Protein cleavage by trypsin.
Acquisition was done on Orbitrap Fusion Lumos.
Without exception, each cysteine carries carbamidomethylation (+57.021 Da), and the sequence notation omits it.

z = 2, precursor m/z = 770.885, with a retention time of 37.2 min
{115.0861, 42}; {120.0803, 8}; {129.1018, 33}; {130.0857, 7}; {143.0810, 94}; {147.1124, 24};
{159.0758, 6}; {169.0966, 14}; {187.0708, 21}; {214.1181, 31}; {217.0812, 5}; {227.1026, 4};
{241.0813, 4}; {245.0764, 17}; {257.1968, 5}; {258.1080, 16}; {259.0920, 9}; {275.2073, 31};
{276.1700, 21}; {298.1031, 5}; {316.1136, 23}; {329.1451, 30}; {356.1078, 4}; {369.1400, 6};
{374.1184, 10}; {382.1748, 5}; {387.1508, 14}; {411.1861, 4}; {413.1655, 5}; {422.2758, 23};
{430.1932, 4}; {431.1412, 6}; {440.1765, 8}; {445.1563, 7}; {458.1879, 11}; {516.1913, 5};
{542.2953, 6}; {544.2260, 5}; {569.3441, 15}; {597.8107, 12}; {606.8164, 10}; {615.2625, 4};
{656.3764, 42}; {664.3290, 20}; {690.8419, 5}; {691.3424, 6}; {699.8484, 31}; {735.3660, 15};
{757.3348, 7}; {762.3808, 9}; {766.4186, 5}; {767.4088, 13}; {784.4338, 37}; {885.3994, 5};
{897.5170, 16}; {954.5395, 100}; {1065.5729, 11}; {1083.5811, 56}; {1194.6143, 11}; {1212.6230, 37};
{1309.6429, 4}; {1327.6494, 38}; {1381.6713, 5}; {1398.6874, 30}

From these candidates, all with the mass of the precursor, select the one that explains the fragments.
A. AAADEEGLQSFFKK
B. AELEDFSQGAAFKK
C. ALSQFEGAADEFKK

A, that is, AAADEEGLQSFFKK.

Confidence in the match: confident, 99%
Identified fragments: 954.54: y8, 143.08: b2, 1083.58: y9, 115.09: a2, 656.38: y5, 1327.65: y11, 1212.62: y10, 784.43: y6, 129.10: y1-H2O, 699.85: y12 2+, 275.21: y2, 214.12: b3, 329.15: b4, 1398.69: y12, 147.11: y1, 422.28: y3, 316.11: internal ADE, 276.17: internal FK, 187.07: internal AD, 664.33: y11 2+, 245.08: internal DE, 897.52: y7, 258.11: internal AAD, 569.34: y4, 735.37: y13 2+, 387.15: internal AADE, 767.41: y6-NH3, 597.81: y10-H2O 2+, 1065.57: y9-H2O, 458.19: b5, 1194.61: y10-H2O, 606.82: y10 2+, 374.12: internal DEE, 259.09: internal EE, 440.18: b5-H2O, 120.08: F immonium, 757.33: b8, 130.09: y1-NH3, 445.16: internal ADEE, 542.30: y9 2+, 431.14: internal DEEG, 691.34: y12-H2O 2+ M+1, 159.08: internal AD-CO, 766.42: y6-H2O, 690.84: y12-H2O 2+, 257.20: y2-H2O, 885.40: b9, 217.08: internal DE-CO, 298.10: internal ADE-H2O, 1381.67: y12-NH3, 382.17: internal SFF, 241.08: internal EE-H2O, 1309.64: y11-H2O, 356.11: internal DEE-H2O, 430.19: a5